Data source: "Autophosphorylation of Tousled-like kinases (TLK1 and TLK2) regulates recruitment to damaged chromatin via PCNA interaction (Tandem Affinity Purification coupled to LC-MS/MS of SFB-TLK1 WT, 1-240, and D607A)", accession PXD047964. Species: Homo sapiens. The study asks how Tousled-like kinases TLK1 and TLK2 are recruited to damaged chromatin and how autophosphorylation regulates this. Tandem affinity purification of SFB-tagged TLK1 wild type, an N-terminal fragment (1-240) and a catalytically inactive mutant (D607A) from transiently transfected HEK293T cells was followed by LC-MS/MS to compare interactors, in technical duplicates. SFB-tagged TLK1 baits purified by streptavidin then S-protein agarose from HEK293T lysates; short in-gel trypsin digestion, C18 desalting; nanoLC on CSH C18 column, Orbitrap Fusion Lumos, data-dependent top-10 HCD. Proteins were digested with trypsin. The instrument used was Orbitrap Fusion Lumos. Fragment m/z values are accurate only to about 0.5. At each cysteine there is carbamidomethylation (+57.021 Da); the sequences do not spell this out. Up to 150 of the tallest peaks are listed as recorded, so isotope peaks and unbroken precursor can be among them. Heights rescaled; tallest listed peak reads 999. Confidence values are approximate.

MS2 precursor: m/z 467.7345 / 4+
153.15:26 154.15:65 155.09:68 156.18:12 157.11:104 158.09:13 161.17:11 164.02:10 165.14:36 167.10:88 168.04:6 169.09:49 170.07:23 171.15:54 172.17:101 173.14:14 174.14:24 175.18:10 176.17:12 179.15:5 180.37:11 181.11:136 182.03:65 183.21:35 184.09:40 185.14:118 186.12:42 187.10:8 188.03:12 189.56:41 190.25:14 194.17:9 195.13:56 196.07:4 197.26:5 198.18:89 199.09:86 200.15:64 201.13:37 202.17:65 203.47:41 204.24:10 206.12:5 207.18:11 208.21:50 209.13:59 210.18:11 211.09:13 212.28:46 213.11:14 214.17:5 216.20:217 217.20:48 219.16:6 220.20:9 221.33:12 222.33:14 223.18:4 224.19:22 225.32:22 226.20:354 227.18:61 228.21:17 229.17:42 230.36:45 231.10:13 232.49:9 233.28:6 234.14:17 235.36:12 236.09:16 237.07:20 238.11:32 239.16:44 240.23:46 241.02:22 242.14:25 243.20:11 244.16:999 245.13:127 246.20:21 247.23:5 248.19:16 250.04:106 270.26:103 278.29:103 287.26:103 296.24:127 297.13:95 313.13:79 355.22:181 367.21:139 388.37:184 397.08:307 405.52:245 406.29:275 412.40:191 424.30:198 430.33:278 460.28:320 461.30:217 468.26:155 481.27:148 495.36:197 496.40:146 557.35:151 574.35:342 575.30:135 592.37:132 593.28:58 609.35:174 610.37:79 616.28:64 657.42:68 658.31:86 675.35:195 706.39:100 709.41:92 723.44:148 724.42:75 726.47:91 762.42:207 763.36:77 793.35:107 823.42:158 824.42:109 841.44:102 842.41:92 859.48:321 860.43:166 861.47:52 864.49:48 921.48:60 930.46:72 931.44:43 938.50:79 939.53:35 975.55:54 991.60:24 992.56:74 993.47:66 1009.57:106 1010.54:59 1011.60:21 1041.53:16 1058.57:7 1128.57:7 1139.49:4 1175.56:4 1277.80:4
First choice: KPPTANNSQAPSTNSEPK, 99%
Mods: none | Elemental formula: C77H126N24O30 | Monoisotopic mass: 1866.9072 Da | Intensity explained: 49% | Bonds covered: 12 of 17 | Protein match: Serine/threonine-protein kinase tousled-like 1 (TLK1, Q9UKI8) | Neutral mass: 1866.909 Da | Residues the ladder does not order: K1-P2, P3-T4, S8-Q9, S15-E16, P17-K18
Peak annotations: 198.18 = a2; 208.21 = b2-H2O; 209.13 = b2-NH3; 226.20 = b2; 244.16 = y2; 355.22 = y3-H2O; 424.30 = b4; 430.33 = y8^2; 460.28 = y4; 495.36 = b5; 557.35 = y5-NH3; 574.35 = y5; 575.30 = y5 iso1; 592.37 = b6-NH3; 593.28 = b6-NH3 iso1; 609.35 = b6; 610.37 = b6 iso1; 657.42 = y6-H2O; 658.31 = y6-NH3; 675.35 = y6; 706.39 = b7-NH3; 723.44 = b7; 724.42 = b7 iso1; 762.42 = y7; 763.36 = y7 iso1; 793.35 = b8-NH3; 841.44 = y8-H2O; 859.48 = y8; 860.43 = y8 iso1; 921.48 = b9-NH3; 930.46 = y9; 931.44 = y9 iso1; 938.50 = b9; 939.53 = b9 iso1; 992.56 = b10-NH3; 1009.57 = b10; 1010.54 = b10 iso1